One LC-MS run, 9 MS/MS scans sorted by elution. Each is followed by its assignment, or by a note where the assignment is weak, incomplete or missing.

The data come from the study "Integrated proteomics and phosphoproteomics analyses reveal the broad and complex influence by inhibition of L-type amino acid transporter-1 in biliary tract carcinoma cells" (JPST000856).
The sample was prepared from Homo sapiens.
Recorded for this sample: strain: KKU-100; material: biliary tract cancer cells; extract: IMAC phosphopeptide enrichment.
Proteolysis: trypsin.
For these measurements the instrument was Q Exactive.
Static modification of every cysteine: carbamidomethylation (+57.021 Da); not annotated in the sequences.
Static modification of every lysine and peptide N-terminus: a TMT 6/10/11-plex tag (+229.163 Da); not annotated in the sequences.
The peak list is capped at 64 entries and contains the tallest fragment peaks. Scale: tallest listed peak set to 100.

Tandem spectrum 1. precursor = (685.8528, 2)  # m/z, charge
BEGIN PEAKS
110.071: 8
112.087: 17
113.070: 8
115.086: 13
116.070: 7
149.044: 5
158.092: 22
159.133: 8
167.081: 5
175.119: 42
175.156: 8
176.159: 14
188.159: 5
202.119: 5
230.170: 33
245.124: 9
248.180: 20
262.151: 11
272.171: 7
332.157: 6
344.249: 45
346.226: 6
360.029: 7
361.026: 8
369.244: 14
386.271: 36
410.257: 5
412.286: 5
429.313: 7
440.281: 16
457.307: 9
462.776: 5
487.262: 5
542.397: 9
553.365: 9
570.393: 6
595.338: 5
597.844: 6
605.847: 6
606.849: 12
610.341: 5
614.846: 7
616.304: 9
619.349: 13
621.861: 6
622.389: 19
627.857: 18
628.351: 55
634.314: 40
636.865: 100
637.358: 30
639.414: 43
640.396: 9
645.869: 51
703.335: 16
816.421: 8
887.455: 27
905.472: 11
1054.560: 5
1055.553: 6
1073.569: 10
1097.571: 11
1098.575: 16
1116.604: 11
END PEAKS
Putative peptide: RAIS[Phospho]PTSSSR, very high
Modified residues: phosphorylation on S4
Chemical formula: C50[13C]4H97N17[15N]O21P
Cleavages seen: 6 of 9
Neutral mass: 1369.691 Da
Order taken from the database: P5-S8
Peak annotations:
175.119  y1
262.151  y2
634.314  y6
386.271  b1
457.307  b2
570.393  b3
158.092  y1-NH3
245.124  y2-NH3
332.157  y3-NH3
616.304  y6-H2O
703.335  y7-H3PO4
887.455  y9-H3PO4
440.281  b2-NH3
553.365  b3-NH3
639.414  b4-H3PO4
462.776  b7-H3PO4(2+)
429.313  a2
542.397  a3
636.865  precursor-H3PO4(2+)
112.087  immonium R-NH3
230.170  tag ion

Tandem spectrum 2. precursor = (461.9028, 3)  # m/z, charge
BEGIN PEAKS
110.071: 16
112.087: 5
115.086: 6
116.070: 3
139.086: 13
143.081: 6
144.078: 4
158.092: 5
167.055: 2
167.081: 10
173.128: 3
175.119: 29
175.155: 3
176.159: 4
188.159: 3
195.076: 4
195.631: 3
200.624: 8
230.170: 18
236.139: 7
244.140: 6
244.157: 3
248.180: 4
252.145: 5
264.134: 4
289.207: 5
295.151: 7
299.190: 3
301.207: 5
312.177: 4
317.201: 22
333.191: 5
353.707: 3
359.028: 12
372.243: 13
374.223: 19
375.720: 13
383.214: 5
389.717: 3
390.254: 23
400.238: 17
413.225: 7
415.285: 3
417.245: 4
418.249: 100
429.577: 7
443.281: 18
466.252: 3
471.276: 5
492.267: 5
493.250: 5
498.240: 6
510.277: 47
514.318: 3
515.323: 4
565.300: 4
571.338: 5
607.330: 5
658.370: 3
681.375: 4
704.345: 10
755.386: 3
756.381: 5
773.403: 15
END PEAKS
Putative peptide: AAAAGSLDRS[Phospho]R, very high
Modified residues: phosphorylation on S10
Chemical formula: C50[13C]4H96N18[15N]O21P
Cleavages seen: 7 of 10
Neutral mass: 1382.687 Da
Order taken from the database: L7-S10
Peak annotations:
175.119  y1
301.207  b1
372.243  b2
443.281  b3
514.318  b4
571.338  b5
658.370  b6
158.092  y1-NH3
244.140  y2-H3PO4
400.238  y3-H3PO4
200.624  y3-H3PO4(2+)
415.285  a3
112.087  immonium R-NH3
230.170  tag ion

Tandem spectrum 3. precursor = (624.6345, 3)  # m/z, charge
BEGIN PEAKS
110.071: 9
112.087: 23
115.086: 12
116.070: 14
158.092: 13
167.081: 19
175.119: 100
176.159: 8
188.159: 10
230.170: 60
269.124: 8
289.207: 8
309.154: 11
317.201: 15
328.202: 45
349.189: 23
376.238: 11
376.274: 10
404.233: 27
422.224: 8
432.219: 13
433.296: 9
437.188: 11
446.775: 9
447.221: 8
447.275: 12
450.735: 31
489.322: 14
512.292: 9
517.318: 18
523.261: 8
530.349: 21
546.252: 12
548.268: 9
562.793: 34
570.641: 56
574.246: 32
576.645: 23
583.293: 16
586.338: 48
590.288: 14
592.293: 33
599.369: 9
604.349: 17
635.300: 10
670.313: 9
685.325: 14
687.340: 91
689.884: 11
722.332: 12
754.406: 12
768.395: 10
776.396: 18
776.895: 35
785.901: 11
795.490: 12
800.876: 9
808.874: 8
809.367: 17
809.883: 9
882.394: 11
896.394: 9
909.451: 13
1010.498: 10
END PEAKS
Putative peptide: SSLSPT[Phospho]M[Oxidation]RPGTGAER, moderate; or SSLS[Phospho]PTM[Oxidation]RPGTGAER, very low
Localization is not certain.
Neutral mass: 1870.882 Da
Peak annotations, assuming the first:
175.119  y1
432.219  y4
590.288  y6
687.340  y7
422.224  y8(2+)
317.201  b1
404.233  b2
517.318  b3
604.349  b4
670.313  b10(2+)
158.092  y1-NH3
586.338  b4-H2O
289.207  a1
376.238  a2
489.322  a3
112.087  immonium R-NH3
230.170  tag ion

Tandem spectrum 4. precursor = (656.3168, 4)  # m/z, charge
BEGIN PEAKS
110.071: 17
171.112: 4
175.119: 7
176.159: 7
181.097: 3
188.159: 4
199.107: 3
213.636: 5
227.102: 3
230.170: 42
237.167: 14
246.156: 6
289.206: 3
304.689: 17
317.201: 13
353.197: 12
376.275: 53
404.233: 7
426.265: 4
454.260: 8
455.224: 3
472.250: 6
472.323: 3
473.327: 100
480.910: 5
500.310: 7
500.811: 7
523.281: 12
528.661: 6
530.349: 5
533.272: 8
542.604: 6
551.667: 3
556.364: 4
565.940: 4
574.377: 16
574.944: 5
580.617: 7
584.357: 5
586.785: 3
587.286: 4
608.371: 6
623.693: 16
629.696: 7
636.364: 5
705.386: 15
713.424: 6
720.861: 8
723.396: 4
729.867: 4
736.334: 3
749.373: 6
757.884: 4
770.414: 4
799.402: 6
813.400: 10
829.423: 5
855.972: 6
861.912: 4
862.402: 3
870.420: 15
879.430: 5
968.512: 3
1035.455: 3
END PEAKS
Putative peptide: SHSLS[Phospho]PTHREDGQNIT[Phospho]PK, very low; or SHS[Phospho]LSPTHREDGQNIT[Phospho]PK, very low; or SHS[Phospho]LSPT[Phospho]HREDGQNITPK, very low; or SHSLS[Phospho]PT[Phospho]HREDGQNITPK, very low
Localization is not certain.
Neutral mass: 2621.238 Da
Peak annotations, assuming the first:
376.275  y1
473.327  y2
237.167  y2(2+)
317.201  b1
454.260  b2
556.364  y3-H3PO4
523.281  b3-H2O
636.364  b4-H2O
723.396  b5-H3PO4
729.867  b11-H3PO4(2+)
879.430  b14-H3PO4(2+)
289.206  a1
426.265  a2
171.112  int. PT-CO
181.097  int. PT-H2O
199.107  int. PT
736.334  int. PTHRED
110.071  immonium H
230.170  tag ion

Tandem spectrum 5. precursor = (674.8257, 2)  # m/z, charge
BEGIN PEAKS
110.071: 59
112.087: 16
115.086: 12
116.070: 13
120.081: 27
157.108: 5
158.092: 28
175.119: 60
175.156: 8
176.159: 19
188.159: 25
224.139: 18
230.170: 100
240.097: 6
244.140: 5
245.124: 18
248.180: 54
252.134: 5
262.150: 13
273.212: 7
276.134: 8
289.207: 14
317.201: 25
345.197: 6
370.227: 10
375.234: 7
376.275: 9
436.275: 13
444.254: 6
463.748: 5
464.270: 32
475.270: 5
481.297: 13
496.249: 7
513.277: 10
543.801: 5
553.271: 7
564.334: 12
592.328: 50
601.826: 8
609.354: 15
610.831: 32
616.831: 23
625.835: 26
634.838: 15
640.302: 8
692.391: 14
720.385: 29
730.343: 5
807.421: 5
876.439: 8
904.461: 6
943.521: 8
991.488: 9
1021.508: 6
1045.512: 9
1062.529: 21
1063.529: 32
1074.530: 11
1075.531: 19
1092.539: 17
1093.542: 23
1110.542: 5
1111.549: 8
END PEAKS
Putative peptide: SFQQSS[Phospho]LSR, high
Modified residues: phosphorylation on S6
Chemical formula: C51[13C]4H91N15[15N]O21P
Cleavages seen: 8 of 8
Neutral mass: 1347.637 Da
Order taken from the database: none
Peak annotations:
175.119  y1
262.150  y2
375.234  y3
317.201  b1
464.270  b2
592.328  b3
720.385  b4
807.421  b5
157.108  y1-H2O
158.092  y1-NH3
244.140  y2-H2O
245.124  y2-NH3
444.254  y4-H3PO4
876.439  b6-H3PO4
289.207  a1
436.275  a2
564.334  a3
692.391  a4
625.835  precursor-H3PO4(2+)
112.087  immonium R-NH3
120.081  immonium F
230.170  tag ion

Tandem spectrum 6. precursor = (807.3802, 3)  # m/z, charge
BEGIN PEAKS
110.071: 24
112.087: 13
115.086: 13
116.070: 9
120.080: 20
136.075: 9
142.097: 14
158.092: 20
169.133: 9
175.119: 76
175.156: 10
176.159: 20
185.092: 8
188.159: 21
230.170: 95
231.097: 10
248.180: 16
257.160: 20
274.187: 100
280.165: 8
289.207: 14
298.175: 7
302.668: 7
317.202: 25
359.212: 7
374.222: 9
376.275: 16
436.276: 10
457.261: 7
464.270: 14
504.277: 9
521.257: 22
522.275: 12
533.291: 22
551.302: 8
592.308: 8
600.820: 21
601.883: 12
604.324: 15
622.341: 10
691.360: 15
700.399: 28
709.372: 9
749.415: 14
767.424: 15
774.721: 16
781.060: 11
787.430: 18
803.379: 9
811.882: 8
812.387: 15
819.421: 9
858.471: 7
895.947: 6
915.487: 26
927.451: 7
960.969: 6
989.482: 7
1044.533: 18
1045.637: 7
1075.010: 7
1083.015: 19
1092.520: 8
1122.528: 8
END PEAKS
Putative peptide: SFSASQS[Phospho]TDREGASPVTEVR, low; or SFSASQST[Phospho]DREGASPVTEVR, very low; or SFSAS[Phospho]QSTDREGASPVTEVR, very low
Localization is not certain.
Neutral mass: 2419.119 Da
Peak annotations, assuming the first:
175.119  y1
274.187  y2
504.277  y4
700.399  y6
787.430  y7
858.471  y8
915.487  y9
1044.533  y10
600.820  y11(2+)
317.202  b1
464.270  b2
551.302  b3
622.341  b4
709.372  b5
158.092  y1-NH3
257.160  y2-NH3
592.308  y11-NH3(2+)
533.291  b3-H2O
604.324  b4-H2O
691.360  b5-H2O
819.421  b6-H2O
1122.528  b9-H3PO4
811.882  b14-H3PO4(2+)
289.207  a1
436.276  a2
774.721  precursor-H3PO4(3+)
185.092  int. SP
231.097  int. TE
280.165  int. PVT-H2O
298.175  int. PVT
112.087  immonium R-NH3
120.080  immonium F
230.170  tag ion

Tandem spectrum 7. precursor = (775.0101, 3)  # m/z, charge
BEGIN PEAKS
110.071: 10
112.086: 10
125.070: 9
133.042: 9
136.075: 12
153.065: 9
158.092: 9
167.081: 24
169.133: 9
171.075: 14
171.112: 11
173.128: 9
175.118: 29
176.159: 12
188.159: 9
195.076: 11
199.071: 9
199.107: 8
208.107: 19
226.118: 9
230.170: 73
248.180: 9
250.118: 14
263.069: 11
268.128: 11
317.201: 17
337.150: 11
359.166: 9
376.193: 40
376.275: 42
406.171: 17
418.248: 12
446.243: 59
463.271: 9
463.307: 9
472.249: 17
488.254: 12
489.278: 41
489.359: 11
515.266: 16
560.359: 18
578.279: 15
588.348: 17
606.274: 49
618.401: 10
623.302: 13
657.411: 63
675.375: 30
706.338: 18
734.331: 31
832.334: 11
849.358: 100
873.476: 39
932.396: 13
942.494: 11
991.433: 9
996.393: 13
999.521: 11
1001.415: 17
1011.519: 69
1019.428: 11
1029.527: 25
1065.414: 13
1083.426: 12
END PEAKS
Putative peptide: SECQDM[Oxidation]SLSS[Phospho]PTSVLGGSR, high
Modified residues: oxidation on M6 and phosphorylation on S10
Chemical formula: C86[13C]4H153N25[15N]O39PS2
Cleavages seen: 13 of 18
Neutral mass: 2322.008 Da
Order taken from the database: L8-S10, P11-T12, G16-S18
Peak annotations:
175.118  y1
376.193  y4
489.278  y5
588.348  y6
675.375  y7
873.476  y9
317.201  b1
446.243  b2
606.274  b3
734.331  b4
849.358  b5
996.393  b6
1083.426  b7
158.092  y1-NH3
359.166  y4-NH3
472.249  y5-NH3
942.494  y10-H3PO4
1029.527  y11-H3PO4
515.266  y11-H3PO4(2+)
832.334  b5-NH3
932.396  b6-CH4SO
1019.428  b7-CH4SO
1065.414  b7-H2O
418.248  a2
578.279  a3
706.338  a4
171.112  int. LG
199.107  int. PT
263.069  int. DM[Oxidation]
112.086  immonium R-NH3
133.042  immonium C(cam)
230.170  tag ion

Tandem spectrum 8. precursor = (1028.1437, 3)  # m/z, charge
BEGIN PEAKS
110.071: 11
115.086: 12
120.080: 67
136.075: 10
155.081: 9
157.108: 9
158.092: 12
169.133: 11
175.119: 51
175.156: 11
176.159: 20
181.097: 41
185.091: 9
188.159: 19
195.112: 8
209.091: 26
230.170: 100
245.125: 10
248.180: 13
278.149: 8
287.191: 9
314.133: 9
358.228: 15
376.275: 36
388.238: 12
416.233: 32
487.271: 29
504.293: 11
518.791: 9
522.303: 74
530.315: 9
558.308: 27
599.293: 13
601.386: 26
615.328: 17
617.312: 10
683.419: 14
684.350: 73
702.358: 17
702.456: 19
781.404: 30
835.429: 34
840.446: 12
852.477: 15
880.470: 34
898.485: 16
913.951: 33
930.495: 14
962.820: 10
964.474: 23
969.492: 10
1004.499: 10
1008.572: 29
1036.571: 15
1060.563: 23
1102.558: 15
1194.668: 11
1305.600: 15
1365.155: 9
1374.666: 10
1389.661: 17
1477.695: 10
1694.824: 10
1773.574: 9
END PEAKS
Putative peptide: GEAAGSPVPT[Phospho]PPRS[Phospho]PAQEEPTDFLSR, moderate; or GEAAGS[Phospho]PVPT[Phospho]PPRSPAQEEPTDFLSR, very low
Localization is not certain.
Neutral mass: 3081.409 Da
Peak annotations, assuming the first:
175.119  y1
522.303  y4
835.429  y7
964.474  y8
1389.661  y12
287.191  b1
416.233  b2
487.271  b3
558.308  b4
615.328  b5
702.358  b6
898.485  b8
157.108  y1-H2O
158.092  y1-NH3
245.125  y2-NH3
504.293  y4-H2O
684.350  b6-H2O
781.404  b7-H2O
880.470  b8-H2O
1305.600  b23-H3PO4(2+)
388.238  a2
530.315  a4
185.091  int. SP
195.112  int. PP
314.133  int. PTD
120.080  immonium F
230.170  tag ion

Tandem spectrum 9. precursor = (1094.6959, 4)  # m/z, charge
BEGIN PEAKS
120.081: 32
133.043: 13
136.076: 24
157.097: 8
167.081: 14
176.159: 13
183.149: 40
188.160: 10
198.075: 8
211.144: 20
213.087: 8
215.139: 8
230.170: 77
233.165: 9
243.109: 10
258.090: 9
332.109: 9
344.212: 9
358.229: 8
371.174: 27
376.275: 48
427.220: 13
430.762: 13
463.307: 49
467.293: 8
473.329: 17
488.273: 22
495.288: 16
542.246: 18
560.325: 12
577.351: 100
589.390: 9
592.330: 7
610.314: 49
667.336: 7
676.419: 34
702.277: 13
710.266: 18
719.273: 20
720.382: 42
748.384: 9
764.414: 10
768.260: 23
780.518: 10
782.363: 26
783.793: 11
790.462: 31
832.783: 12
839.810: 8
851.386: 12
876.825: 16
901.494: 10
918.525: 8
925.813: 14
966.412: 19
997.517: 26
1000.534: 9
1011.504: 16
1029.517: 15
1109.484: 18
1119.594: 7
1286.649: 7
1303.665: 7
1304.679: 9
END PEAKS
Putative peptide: AGHDGDS[Phospho]DGDS[Phospho]DDEEGYFICPITDDPSSNQNVNSK, very high
Modified residues: phosphorylation on S7 and phosphorylation on S11
Chemical formula: C167[13C]8H263N45[15N]2O78P2S
Cleavages seen: 12 of 34
Neutral mass: 4374.754 Da
Order taken from the database: A1-G2, S7-S27, S28-N29
Peak annotations:
376.275  y1
463.307  y2
577.351  y3
676.419  y4
790.462  y5
918.525  y6
1119.594  y8
358.229  b2
495.288  b3
610.314  b4
667.336  b5
782.363  b6
560.325  y3-NH3
901.494  y6-NH3
1286.649  y10-NH3
851.386  b7-H3PO4
966.412  b8-H3PO4
768.260  b13-H3PO4(2+)
832.783  b14-H3PO4(2+)
925.813  b16-H3PO4(2+)
467.293  a3
183.149  int. PI-CO
211.144  int. PI
213.087  int. DP
215.139  int. IT
243.109  int. NQ
258.090  int. CP
332.109  int. TDD
371.174  int. ICP
427.220  int. PITD
542.246  int. PITDD
120.081  immonium F
133.043  immonium C(cam)
136.076  immonium Y
230.170  tag ion